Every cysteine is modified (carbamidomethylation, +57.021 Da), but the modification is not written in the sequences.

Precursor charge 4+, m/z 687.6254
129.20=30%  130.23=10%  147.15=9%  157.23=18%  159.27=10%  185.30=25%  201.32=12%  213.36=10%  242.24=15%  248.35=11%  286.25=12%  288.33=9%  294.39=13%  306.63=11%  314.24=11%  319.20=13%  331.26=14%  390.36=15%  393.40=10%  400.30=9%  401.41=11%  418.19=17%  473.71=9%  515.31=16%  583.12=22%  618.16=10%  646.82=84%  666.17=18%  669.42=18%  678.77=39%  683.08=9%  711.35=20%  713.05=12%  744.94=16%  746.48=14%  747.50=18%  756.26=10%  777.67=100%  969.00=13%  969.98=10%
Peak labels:
147.15	y1
713.05	y12²⁺
969.00	y17²⁺
646.82	y17³⁺
744.94	y20³⁺
331.26	b4
418.19	b5
515.31	b6
711.35	b8
129.20	y1-H2O
242.24	b3-H2O
400.30	b5-H2O
683.08	parent-H2O⁴⁺
Assignment: TSAASPPVVPSAEQPRPIVEEELSKK with an M+1 precursor (very likely, 90%)
PTMs: none
Elemental formula: C120H200N32O41
Calculated monoisotopic mass: 2745.4549 Da
Share of listed intensity explained: 36%
Backbone bonds with an ion: 7 of 25
Protein's organism: Mus musculus
Neutral mass: 2746.472 Da (M+1 peak)

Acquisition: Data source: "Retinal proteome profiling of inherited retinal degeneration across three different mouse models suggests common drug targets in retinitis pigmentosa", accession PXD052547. Biological source: Mus musculus. Sample details: material: retina; genotype: RhoP23H/WT heterozygous; health: retinitis pigmentosa model (autosomal dominant). Cleaved with trypsin. The measurements used Orbitrap Fusion Lumos as the mass spectrometer and HCD for fragmentation. Fragment tolerance: 0.5 m/z.